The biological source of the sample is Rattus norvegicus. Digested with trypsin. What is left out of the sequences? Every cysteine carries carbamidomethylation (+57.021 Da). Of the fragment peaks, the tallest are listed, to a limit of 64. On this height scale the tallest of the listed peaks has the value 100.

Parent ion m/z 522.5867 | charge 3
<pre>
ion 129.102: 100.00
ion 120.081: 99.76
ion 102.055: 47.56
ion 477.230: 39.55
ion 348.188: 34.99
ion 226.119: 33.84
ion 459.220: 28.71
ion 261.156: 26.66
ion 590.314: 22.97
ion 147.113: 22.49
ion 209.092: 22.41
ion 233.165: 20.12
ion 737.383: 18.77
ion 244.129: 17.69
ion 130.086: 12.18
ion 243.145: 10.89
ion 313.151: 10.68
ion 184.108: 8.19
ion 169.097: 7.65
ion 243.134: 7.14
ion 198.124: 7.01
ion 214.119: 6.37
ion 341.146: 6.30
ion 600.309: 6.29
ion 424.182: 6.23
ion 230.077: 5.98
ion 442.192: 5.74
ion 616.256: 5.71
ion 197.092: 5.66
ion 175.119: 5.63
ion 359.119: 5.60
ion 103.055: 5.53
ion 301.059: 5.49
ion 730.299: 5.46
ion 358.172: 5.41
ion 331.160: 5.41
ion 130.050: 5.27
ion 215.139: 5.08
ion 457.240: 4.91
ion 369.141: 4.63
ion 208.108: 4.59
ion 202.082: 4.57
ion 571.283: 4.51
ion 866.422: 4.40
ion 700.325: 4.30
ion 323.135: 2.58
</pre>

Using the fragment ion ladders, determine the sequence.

Charge 3+ and m/z 522.5867 put the neutral mass of the precursor at 1564.738 Da.

Starting from water plus a proton (19.018), the y series reads from the C-terminus:
y1 147.113: +128.095 = K
y2 261.156: +114.043 = N
y3 348.188: +87.032 = S
y4 477.230: +129.042 = E
y5 590.314: +113.084 = L/I
y6 737.383: +147.069 = F
y7 866.422: +129.039 = E
From the final y ion to the full peptide (MH+): 699.32 = an unresolved gap

b ions read from the N-terminal end; the starting point is a proton (1.007):
b2 214.119: +213.112 = possibly G + R, or N + V
b4 457.240: +243.121 = possibly D + K, or R + S
b5 571.283: +114.043 = N
b6 700.325: +129.042 = E

That gives [213.112 Da][243.121 Da]NEEFLESNK; these steps do not settle the rest. Each L may be isoleucine.

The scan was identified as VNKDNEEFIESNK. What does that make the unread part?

VN accounts for the 213.112 gap (calc. 213.111).
KD accounts for the 243.121 gap (calc. 243.122).
Peptide mass: 1564.737 Da (calculated).

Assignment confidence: very high
What each peak is: 102.055 is immonium E; 120.081 is immonium F; 129.102 is y1-H2O; 130.086 is y1-NH3; 147.113 is y1; 197.092 is b2-NH3; 202.082 is internal SN; 214.119 is b2; 215.139 is internal IE-CO; 230.077 is internal DN; 243.134 is internal IE; 243.145 is y2-H2O; 244.129 is y2-NH3; 261.156 is y2; 331.160 is y3-NH3; 348.188 is y3; 358.172 is internal NKD; 359.119 is internal DNE; 457.240 is b4; 459.220 is y4-H2O; 477.230 is y4; 571.283 is b5; 590.314 is y5; 700.325 is b6; 737.383 is y6; 866.422 is y7